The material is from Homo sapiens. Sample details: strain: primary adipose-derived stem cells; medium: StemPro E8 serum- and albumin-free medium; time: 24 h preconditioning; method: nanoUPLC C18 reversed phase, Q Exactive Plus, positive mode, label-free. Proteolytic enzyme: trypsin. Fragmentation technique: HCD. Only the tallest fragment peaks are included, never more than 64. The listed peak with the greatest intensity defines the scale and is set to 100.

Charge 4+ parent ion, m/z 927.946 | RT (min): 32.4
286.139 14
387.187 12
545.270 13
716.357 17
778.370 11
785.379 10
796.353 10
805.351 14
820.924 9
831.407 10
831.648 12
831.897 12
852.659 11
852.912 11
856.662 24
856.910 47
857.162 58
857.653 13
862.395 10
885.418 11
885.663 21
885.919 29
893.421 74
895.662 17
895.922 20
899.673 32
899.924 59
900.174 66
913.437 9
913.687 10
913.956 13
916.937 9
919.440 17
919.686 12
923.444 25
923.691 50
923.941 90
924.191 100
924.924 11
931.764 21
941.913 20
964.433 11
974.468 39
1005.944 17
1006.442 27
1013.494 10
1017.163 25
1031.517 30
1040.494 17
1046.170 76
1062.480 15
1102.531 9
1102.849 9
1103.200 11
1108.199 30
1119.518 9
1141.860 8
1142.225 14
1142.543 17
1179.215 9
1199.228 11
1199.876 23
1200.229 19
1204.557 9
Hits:
  IGDTWSKKDNRGNLLQC[+57.0215]IC[+57.0215]TGNGRGEWKC[+57.0215]ER | 99%
Modified residues: carbamidomethylation on C17, carbamidomethylation on C19 and carbamidomethylation on C29
Calculated mass: 3707.7468 Da
Bond coverage: 16 of 30
Protein match: Fibronectin (FN1, P02751)
Neutral mass: 3707.755 Da
Identified fragments:
* 778.370 = y5
* 964.433 = y7
* 805.351 = y13 2+
* 941.913 = y15 2+
* 1005.944 = y16 2+
* 1062.480 = y17 2+
* 1204.557 = y20 2+
* 893.421 = y22 3+
* 931.764 = y23 3+
* 974.468 = y24 3+
* 1017.163 = y25 3+
* 1046.170 = y26 3+
* 1108.199 = y27 3+
* 856.662 = y28 4+
* 885.418 = y29 4+
* 1199.228 = y30 3+
* 899.673 = y30 4+
* 286.139 = b3
* 387.187 = b4
* 1031.517 = b9
* 1102.531 = y8-H2O
* 796.353 = y13-H2O 2+
* 923.444 = precursor-H2O 4+
* 923.691 = precursor-NH3 4+
* 856.910 = y28 4+ M+1
* 857.162 = y28 4+ M+2
* 885.663 = y29 4+ M+1
* 885.919 = y29 4+ M+2
* 899.924 = y30 4+ M+1
* 900.174 = y30 4+ M+2
* 923.941 = precursor-NH3 4+ M+1
* 924.191 = precursor-NH3 4+ M+2
* 1006.442 = y16 2+ M+1